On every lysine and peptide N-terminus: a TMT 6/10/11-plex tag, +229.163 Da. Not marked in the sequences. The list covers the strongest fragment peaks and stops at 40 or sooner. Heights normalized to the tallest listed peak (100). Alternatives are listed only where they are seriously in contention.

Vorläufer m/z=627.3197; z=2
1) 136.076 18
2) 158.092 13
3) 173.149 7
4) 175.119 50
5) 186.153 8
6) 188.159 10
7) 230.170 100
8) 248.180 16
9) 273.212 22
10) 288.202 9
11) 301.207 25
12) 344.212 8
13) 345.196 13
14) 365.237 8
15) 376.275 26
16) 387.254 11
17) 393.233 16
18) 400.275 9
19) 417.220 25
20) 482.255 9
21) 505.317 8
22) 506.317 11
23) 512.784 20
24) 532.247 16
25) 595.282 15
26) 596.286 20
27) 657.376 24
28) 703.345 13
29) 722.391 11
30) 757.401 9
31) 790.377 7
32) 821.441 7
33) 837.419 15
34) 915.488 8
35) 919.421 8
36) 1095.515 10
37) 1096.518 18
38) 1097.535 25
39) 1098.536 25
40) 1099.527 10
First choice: YLTDDNQR
Conf.: near certain
Mods: only the fixed ones | Elemental formula: C50[13C]4H85N14[15N]O19 | Cleavages seen: 5 of 7 | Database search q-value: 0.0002 | Taxon: Drosophila melanogaster | Measured neutral mass: 1252.625 Da | Residues whose order the peaks leave open: T3-D4, N6-Q7
What each peak is: y1 175.12; y3 417.22; y4 532.25; b1 393.23; b2 506.32; b4 722.39; b5 837.42; y1-NH3 158.09; a1 365.24; imm(Y) 136.08; intact tag 230.17

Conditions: The sample material stems from Drosophila melanogaster. Conditions of this sample: run type: fraction series; strain: w1118; material: thorax (skeletal muscle), male; mixed conditions: age 1 week and 8 weeks; fraction: 10. The digest was prepared with trypsin. Instrument: Orbitrap Fusion, HCD.